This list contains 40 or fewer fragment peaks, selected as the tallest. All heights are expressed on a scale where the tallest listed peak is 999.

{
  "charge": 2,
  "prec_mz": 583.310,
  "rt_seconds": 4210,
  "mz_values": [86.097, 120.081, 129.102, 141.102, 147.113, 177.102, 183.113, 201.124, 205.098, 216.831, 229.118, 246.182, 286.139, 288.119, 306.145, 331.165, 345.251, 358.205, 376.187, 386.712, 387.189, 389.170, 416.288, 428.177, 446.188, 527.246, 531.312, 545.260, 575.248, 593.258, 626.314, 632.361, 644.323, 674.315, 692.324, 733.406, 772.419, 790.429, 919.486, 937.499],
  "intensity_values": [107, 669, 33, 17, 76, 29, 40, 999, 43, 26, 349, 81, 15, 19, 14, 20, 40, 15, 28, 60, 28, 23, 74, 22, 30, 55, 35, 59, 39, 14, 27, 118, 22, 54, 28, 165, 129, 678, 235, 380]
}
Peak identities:
* 86.10 = imm L/I
* 120.08 = imm F
* 129.10 = y1-H2O
* 147.11 = y1
* 177.10 = FG-CO internal
* 201.12 = a2
* 205.10 = FG internal
* 229.12 = b2
* 246.18 = y2
* 286.14 = DAV internal
* 288.12 = TDA internal
* 306.15 = FGT internal
* 345.25 = y3
* 358.21 = y7-H2O++
* 376.19 = b3
* 386.71 = y8-H2O++
* 387.19 = TDAV internal
* 416.29 = y4
* 531.31 = y5
* 632.36 = y6
* 733.41 = y7
* 772.42 = y8-H2O
* 790.43 = y8
* 919.49 = y9-H2O
* 937.50 = y9
First choice: DLFGTTDAVVK
Probability correct: 99%
Lower-ranked matches: none
Chemical formula: C52H84N12O18 | Share of listed intensity explained: 90% | Source protein: Coatomer subunit alpha (COPA, P53621) | Location: 188-198 | Species: Homo sapiens | Observed mass: 1164.605 Da

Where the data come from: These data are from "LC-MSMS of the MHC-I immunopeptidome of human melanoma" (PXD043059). The specimen is from Homo sapiens. Sample conditions: extract: MHC class I immunoprecipitated peptides. Data were acquired on peptides that had not been treated with a protease. Acquisition instrument: orbitrap.